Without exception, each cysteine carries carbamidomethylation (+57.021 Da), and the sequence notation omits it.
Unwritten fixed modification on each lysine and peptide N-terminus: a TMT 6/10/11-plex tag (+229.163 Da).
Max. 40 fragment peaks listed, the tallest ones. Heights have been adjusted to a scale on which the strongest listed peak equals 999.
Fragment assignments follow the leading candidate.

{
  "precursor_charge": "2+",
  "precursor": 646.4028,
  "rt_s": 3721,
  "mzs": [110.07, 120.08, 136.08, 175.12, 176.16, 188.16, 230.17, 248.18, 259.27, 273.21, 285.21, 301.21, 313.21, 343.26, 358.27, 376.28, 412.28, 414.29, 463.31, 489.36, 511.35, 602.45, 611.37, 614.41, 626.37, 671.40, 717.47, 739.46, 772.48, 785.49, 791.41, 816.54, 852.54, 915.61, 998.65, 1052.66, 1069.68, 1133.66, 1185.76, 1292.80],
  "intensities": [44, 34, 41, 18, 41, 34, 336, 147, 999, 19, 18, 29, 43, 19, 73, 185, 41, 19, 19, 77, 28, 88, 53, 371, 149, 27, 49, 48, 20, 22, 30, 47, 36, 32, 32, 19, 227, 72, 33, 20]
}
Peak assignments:
376.28,y(1)
489.36,y(2)
602.45,y(3)
717.47,y(4)
816.54,y(5)
915.61,y(6)
358.27,y(1)-H2O
412.28,b(2)-CH4SO
511.35,b(3)-CH4SO
626.37,b(4)-CH4SO
739.46,b(5)-CH4SO
852.54,b(6)-CH4SO
614.41,parent-CH4SO²⁺
230.17,cleaved tag
Candidates, best first:
  M(+15.99)VVDILK [fairly confident]
Modified residues: oxidation on M1
Error: -5.9 ppm
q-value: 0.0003
Source protein: Spore germination protein GerD (gerD, P16450)
Stretches of unproven order: none

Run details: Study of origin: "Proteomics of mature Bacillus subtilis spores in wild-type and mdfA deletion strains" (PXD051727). Derived from Bacillus subtilis PY79. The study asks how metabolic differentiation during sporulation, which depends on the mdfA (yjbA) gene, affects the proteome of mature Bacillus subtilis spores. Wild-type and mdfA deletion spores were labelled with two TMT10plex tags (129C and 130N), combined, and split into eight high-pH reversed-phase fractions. Experimental condition: strain: PY79; material: mature spores; extract: high pH reversed-phase peptide fraction; fraction: 5. The protease used was trypsin. The mass spectrometer was Orbitrap Fusion.